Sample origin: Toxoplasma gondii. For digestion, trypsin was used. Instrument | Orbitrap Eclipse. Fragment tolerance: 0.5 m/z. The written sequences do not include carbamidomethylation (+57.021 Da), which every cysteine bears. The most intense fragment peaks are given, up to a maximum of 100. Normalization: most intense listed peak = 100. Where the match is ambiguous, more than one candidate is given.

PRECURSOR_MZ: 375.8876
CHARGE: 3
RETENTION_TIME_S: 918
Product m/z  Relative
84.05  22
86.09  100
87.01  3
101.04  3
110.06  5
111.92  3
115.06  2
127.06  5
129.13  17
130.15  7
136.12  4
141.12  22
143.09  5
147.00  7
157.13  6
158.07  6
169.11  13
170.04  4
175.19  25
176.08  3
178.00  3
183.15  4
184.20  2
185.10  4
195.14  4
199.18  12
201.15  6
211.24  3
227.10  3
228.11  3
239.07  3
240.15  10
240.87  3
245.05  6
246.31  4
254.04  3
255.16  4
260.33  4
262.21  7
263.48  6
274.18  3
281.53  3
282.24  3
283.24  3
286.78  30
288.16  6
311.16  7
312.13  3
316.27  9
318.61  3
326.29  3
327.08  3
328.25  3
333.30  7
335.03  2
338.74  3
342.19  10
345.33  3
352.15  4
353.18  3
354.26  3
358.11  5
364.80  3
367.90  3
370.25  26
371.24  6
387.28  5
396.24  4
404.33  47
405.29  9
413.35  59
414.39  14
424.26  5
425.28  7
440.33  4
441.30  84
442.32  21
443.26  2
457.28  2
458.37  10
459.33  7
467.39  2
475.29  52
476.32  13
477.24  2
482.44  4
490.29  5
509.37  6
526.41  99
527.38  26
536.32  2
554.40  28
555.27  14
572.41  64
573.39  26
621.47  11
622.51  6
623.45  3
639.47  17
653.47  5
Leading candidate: RAAAAIPAAASR (confident)
PTMs: none; Elemental formula: C47H84N18O14; Calculated mass: 1124.6414 Da; Precursor error: -0.4 ppm; Share of listed intensity explained: 53%; Protein: Rhoptry protein ROP2A (ROP2A, S8EVP5); Observed mass: 1124.641 Da; Order not shown by the fragments: R1-A2
Labelled peaks: 86.09 = imm(L/I); 129.13 = a1; 175.19 = y1; 228.11 = b2; 262.21 = y2; 286.78 = y6^2; 316.27 = y3-NH3; 333.30 = y3; 370.25 = b4; 371.24 = b4+i; 404.33 = y4; 405.29 = y4+i; 413.35 = a5; 441.30 = b5; 442.32 = b5+i; 458.37 = y5-NH3; 475.29 = y5; 554.40 = b6; 572.41 = y6; 573.39 = y6+i